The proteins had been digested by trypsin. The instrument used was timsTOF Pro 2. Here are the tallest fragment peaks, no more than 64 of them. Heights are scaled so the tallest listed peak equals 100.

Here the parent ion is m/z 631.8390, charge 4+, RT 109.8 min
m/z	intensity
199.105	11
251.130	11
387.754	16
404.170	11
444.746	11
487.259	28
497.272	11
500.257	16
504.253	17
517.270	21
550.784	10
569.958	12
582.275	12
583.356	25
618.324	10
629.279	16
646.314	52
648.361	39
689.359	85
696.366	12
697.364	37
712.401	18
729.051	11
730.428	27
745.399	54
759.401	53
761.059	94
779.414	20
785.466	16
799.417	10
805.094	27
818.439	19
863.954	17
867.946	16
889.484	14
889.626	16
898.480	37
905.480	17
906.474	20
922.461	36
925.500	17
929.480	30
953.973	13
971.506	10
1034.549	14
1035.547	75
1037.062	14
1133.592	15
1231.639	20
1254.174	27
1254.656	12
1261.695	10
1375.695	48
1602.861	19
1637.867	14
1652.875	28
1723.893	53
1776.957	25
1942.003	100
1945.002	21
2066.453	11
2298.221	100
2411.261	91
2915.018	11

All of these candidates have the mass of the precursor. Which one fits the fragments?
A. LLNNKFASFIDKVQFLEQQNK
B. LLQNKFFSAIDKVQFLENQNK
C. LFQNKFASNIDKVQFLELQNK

Best fit: A
Compare the matched b and y ions: 17 for A, 2 for B and 1 for C.

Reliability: 99%
Marked peaks:
444.746 b8(2+)
497.272 y12(3+)
504.253 internal NNKF
517.270 y4
583.356 b5
629.279 y5-17
646.314 y5
712.401 b6-18
730.428 b6
745.399 y12(2+)
759.401 y6
906.474 y7
971.506 y16(2+)
1035.547 b9
1133.592 y9
1261.695 y10
1723.893 y14
1776.957 y15-18
1942.003 y16
2298.221 y19
2411.261 y20